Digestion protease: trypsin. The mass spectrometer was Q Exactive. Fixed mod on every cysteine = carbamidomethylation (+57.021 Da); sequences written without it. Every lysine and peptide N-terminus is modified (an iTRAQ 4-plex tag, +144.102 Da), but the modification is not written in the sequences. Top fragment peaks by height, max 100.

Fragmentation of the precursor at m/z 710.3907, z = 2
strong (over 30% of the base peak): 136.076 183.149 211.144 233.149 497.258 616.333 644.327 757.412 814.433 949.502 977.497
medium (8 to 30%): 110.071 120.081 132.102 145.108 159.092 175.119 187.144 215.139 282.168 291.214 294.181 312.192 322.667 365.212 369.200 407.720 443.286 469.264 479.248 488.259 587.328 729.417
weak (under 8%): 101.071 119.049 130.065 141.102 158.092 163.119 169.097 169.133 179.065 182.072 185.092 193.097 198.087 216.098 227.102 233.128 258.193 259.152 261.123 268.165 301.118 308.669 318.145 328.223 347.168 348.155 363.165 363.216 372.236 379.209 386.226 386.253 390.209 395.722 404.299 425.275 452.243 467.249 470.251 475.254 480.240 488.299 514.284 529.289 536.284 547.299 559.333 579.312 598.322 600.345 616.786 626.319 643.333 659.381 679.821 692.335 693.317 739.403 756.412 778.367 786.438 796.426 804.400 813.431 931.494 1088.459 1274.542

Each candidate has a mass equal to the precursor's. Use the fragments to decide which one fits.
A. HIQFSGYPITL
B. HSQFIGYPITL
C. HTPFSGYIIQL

B

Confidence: 99%
Explained peaks: imm. Q (101.071), imm. H (110.071), imm. F (120.081), y_1 (132.102), imm. Y (136.076), tag ion (145.108), internal PI-CO (183.149), internal SQ-H2O (198.087), internal PI (211.144), y_2-H2O (215.139), internal SQ (216.098), internal YP-CO (233.128), y_2 (233.149), internal YP (261.123), b_1 (282.168), internal PIT-H2O (294.181), internal PIT (312.192), internal GYP (318.145), y_3-H2O (328.223), internal SQF (363.165), b_2 (369.200), b_5(2+) (379.209), b_6(2+) (407.720), y_4-H2O (425.275), y_4 (443.286), a_3 (469.264), internal YPIT (475.254), b_3-H2O (479.248), b_3 (497.258), a_4 (616.333), b_4-H2O (626.319), b_4 (644.327), a_5 (729.417), b_5-H2O (739.403), b_5 (757.412), a_6 (786.438), b_6-H2O (796.426), b_6 (814.433), a_7 (949.502), b_7 (977.497)